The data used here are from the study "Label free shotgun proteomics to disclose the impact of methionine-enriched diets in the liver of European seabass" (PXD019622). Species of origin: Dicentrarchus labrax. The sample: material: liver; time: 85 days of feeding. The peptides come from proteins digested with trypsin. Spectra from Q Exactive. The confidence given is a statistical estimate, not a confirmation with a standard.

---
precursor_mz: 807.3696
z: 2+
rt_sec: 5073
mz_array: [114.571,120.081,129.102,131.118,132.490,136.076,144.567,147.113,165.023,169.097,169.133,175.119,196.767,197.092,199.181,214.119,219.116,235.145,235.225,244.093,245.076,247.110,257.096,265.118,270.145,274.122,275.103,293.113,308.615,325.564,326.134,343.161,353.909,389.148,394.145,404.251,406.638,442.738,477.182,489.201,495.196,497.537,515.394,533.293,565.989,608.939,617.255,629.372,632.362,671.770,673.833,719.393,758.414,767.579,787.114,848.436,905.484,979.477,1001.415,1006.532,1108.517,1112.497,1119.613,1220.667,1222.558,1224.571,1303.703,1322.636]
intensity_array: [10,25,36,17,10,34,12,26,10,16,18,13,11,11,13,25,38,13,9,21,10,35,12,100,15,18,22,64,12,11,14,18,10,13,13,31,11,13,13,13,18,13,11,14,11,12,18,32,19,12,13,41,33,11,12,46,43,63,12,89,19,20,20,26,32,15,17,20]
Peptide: EYVNEMESVEGSLK (confidence 0.99)
Mods: none
Error: -2.7 ppm
Share of listed intensity explained: 40%
Cleavages seen: 10 of 13
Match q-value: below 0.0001
Source protein: Utrophin (utrn, A0A8C4ESG3)
Taxon: Dicentrarchus labrax
Observed mass: 1612.725 Da
Stretches of unproven order: E1-Y2, G11-L13
Identified fragments: 265.118 a2, 293.113 b2, 979.477 y9, 848.436 y8, 719.393 y7, 129.102 y1-H2O, 136.076 Imm-Y, 1222.558 y11, 404.251 y4, 147.113 y1, 275.103 b2-H2O, 632.362 y6, 1108.517 y10, 343.161 internal-VNE, 617.255 b5-H2O, 533.293 y5, 489.201 b4-NH3